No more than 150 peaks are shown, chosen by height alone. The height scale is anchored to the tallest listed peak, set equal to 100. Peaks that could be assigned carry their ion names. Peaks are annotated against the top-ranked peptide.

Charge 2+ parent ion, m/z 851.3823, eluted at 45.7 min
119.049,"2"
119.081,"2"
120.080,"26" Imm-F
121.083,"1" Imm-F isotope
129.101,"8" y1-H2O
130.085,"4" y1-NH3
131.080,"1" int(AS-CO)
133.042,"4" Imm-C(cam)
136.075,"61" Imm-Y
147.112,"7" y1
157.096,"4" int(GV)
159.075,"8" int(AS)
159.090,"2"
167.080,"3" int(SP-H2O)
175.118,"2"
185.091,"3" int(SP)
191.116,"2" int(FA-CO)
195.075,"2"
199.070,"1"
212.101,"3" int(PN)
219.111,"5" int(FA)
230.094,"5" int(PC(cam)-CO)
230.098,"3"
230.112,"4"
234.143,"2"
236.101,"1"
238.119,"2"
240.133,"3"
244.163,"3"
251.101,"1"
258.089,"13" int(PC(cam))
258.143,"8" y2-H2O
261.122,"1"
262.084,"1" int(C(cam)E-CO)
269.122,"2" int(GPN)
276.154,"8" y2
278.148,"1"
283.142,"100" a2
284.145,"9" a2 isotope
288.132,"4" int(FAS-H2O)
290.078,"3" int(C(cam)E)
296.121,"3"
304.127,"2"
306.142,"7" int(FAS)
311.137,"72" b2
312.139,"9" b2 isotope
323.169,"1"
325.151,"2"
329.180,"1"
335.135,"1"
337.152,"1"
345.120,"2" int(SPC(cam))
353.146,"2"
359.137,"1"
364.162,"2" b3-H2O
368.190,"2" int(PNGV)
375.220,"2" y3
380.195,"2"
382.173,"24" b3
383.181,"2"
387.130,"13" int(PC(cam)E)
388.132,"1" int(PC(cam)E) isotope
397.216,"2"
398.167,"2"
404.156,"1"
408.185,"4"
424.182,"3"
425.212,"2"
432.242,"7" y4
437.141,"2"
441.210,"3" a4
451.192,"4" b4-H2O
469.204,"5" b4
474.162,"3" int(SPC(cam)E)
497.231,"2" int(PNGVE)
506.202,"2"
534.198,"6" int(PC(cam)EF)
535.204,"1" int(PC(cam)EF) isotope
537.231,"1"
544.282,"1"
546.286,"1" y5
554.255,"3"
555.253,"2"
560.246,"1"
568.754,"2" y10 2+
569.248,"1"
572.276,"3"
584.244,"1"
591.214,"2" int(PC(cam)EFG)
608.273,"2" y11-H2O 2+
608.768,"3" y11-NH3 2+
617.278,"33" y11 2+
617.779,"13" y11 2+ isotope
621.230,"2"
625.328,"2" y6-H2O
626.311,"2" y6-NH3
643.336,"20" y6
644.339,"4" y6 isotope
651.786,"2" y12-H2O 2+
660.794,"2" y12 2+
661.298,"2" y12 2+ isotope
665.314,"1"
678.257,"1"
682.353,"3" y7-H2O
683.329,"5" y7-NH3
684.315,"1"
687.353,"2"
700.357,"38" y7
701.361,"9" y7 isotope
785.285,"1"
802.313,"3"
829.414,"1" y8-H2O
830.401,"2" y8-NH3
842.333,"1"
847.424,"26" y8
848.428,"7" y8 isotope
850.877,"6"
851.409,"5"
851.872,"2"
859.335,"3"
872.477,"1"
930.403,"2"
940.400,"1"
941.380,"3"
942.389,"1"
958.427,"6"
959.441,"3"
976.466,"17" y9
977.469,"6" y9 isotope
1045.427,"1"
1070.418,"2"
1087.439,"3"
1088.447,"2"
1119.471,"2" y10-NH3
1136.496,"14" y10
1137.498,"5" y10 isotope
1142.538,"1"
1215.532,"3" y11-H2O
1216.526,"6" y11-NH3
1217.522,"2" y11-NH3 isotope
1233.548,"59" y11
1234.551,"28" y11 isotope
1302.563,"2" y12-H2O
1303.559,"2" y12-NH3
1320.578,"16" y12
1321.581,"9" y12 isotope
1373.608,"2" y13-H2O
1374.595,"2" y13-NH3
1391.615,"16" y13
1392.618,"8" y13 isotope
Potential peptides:
#1 YFASPC(cam)EFGPNGVEK - very strong, 99%
Matched intensity: 86%; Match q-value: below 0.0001; Protein: malate dehydrogenase (PTTT1_LOCUS33336, A0A8J9SQU9); Species: Phaeodactylum tricornutum; Precursor neutral mass: 1700.750 Da; Order not shown by the fragments: Y1-F2

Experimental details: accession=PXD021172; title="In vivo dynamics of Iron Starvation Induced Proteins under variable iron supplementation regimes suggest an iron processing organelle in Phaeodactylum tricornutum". The sample was sourced from Phaeodactylum tricornutum. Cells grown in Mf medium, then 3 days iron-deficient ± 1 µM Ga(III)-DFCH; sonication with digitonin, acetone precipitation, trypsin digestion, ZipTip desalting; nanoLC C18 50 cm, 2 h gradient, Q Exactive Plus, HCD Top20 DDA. Sample details: material: cells. Digestion was done with trypsin. Acquisition was done on Q Exactive Plus.